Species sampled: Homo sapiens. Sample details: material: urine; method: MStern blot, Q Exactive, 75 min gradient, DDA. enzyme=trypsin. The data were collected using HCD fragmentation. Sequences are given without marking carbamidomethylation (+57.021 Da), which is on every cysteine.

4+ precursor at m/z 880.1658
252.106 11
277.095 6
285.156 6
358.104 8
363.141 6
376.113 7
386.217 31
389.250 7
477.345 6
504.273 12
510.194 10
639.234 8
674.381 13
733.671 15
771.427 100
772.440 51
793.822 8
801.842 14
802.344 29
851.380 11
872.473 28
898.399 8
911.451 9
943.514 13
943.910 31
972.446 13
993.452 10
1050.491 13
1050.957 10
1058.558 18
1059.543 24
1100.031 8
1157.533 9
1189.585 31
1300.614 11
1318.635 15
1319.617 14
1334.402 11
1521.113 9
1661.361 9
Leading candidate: NHEEEMKEFSNQVVGQVNVEMDATPGIDLTR at M+1, 90%
Theoretical neutral mass: 3515.6297 Da
Explained intensity: 71%
Protein's organism: Homo sapiens
Observed mass: 3516.634 Da (M+1 peak)
Residues whose order the peaks leave open: N1-H2, M6-V13, G15-Q16, G26-I27, L29-R31
What each peak is: y7 = 771.427 | y7²⁺ = 386.217 | y11 = 1189.585 | b16²⁺ = 943.910 | b13²⁺ isotope = 802.344 | y8 = 872.473 | y10 = 1058.558 | b19³⁺ = 733.671 | y12 = 1318.635 | b13²⁺ = 801.842 | y9 = 943.514 | y6 = 674.381 | b18²⁺ = 1050.491 | y4 = 504.273 | y12-H2O = 1300.614 | b2 = 252.106 | b14²⁺ = 851.380 | b4 = 510.194 | b17²⁺ = 993.452 | b19²⁺ = 1100.031 | int(EMD-H2O) = 358.104 | b5 = 639.234 | y3 = 389.250 | int(EMD) = 376.113 | b3-H2O = 363.141 | int(VGQ) = 285.156